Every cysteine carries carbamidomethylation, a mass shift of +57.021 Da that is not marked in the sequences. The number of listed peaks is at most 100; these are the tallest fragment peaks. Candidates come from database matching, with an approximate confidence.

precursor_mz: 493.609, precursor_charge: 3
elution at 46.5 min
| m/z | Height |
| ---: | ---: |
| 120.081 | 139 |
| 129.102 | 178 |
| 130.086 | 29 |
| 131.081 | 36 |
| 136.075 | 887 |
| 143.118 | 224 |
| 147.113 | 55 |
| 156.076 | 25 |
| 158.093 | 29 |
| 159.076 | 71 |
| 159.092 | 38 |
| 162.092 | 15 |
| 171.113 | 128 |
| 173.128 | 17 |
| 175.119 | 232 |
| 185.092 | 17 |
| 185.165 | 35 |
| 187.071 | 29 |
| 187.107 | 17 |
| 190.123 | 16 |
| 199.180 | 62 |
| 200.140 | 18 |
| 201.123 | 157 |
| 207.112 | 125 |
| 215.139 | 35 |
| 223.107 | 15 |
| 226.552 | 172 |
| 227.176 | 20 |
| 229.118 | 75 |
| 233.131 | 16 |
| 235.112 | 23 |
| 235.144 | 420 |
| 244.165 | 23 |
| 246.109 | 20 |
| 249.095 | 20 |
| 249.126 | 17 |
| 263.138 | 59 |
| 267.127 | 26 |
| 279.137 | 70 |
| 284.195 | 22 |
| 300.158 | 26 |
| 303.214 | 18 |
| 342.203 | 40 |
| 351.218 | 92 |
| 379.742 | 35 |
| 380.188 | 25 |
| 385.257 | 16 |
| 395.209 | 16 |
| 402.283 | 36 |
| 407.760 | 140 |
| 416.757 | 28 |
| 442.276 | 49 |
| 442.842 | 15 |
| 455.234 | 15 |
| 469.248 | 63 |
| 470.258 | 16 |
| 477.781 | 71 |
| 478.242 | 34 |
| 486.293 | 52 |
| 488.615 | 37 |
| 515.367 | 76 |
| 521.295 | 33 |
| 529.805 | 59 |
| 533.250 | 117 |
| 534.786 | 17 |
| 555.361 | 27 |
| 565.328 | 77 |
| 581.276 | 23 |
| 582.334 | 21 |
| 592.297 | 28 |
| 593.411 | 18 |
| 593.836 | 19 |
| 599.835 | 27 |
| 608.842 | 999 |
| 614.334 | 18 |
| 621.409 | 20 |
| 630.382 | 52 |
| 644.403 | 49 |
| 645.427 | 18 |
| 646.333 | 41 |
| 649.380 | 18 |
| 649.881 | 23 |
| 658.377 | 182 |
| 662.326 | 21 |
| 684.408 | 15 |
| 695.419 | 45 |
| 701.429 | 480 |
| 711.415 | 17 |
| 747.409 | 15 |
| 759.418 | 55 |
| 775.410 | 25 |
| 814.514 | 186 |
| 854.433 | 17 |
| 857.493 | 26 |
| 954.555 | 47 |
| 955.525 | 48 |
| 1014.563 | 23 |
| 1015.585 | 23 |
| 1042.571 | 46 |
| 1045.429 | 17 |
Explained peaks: 175.119 (y1), 442.276 (y4), 555.361 (y5), 486.293 (y8^2), 529.805 (y9^2), 565.328 (y10^2), 608.842 (y11^2), 658.377 (y12^2), 263.138 (b2), 158.093 (y1-17), 857.493 (y7-17), 954.555 (y8-17), 477.781 (y8-17^2), 521.295 (y9-17^2), 599.835 (y11-18^2), 235.144 (a2), 131.081 (internal-SA-28), 143.118 (internal-VA-28), 159.076 (internal-SA), 171.113 (internal-VA), 185.092 (internal-SP), 187.107 (internal-VS), 246.109 (internal-SAS), 136.075 (Y immonium)
Leading candidate: YVSASPYRIPVAR
Reliability: secure
Modifications: none
Elemental formula: C68H107N19O18
Theoretical neutral mass: 1477.8041 Da
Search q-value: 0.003
Taxon: Fervidobacterium changbaicum
Measured neutral mass: 1477.805 Da
Cleavage: one end was not made by the enzyme
Order not shown by the fragments: P6-R8, P10-A12

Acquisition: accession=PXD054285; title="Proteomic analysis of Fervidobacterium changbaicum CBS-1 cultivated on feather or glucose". Organism of origin: Fervidobacterium changbaicum. Sample conditions: strain: CBS-1; genome: CP026721. The proteins were cleaved with trypsin. Instrument = Orbitrap Exploris 480.